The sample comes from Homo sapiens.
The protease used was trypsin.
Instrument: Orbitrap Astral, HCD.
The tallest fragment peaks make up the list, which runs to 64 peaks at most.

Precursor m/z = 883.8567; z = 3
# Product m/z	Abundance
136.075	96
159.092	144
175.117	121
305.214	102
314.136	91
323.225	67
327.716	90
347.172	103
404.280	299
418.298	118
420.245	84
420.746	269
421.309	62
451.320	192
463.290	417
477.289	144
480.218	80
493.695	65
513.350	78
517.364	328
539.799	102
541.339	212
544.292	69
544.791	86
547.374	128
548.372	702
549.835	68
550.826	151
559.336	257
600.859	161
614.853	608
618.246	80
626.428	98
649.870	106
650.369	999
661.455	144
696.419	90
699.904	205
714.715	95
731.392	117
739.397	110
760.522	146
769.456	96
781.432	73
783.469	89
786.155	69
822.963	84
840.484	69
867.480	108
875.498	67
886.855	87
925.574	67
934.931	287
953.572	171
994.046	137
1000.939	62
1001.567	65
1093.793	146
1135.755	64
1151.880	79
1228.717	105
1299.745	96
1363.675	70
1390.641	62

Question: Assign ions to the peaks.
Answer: 650.369 b9²⁺, 548.372 y2, 614.853 b8²⁺, 404.280 b1, 420.746 b5²⁺, 541.339 b2, 699.904 b10²⁺, 451.320 y1, 953.572 b6, 550.826 b7²⁺, 760.522 y4, 477.289 b6²⁺, 661.455 y3, 867.480 b13²⁺, 347.172 int FQA, 305.214 whole tag, 626.428 a3, 136.075 imm. Y, 1299.745 b9, 327.716 b3²⁺, 783.469 b4, 822.963 b12-H2O²⁺, 513.350 a2, 781.432 b11²⁺, 840.484 b5, 925.574 a6

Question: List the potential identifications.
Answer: [TMTpro]-VHLEGIFQAVYTAGVVLPK[TMTpro]
Match probability: 0.99
Could also be: nothing close

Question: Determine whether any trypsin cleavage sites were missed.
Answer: No missed cleavages.